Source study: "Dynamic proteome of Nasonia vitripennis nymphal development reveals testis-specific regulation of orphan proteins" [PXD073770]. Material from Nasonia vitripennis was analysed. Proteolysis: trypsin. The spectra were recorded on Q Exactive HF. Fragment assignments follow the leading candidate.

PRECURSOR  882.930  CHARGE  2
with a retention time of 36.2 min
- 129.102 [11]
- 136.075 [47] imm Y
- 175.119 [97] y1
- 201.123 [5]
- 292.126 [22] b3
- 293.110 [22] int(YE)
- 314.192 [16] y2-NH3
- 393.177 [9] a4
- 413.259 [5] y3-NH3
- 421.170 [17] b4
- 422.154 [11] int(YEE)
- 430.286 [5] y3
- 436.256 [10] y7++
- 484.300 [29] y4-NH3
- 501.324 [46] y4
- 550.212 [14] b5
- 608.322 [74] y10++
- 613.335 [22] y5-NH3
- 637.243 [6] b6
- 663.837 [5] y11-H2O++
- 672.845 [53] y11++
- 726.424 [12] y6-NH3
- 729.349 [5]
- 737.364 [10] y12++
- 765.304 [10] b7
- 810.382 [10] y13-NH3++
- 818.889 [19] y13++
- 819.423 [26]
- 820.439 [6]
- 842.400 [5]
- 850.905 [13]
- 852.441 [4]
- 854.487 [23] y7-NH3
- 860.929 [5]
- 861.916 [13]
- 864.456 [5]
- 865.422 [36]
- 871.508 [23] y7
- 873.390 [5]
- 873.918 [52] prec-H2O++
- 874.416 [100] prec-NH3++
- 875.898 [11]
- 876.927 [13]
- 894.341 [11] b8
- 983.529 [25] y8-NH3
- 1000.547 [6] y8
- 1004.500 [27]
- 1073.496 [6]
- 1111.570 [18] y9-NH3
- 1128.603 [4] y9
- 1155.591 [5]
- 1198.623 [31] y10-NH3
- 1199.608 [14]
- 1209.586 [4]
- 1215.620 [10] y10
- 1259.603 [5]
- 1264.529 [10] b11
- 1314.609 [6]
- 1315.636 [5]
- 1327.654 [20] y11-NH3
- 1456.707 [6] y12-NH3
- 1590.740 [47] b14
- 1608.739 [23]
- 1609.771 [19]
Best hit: GAYEESQEQLEAVRR (prob. 99%)
Share of listed intensity explained: 78% | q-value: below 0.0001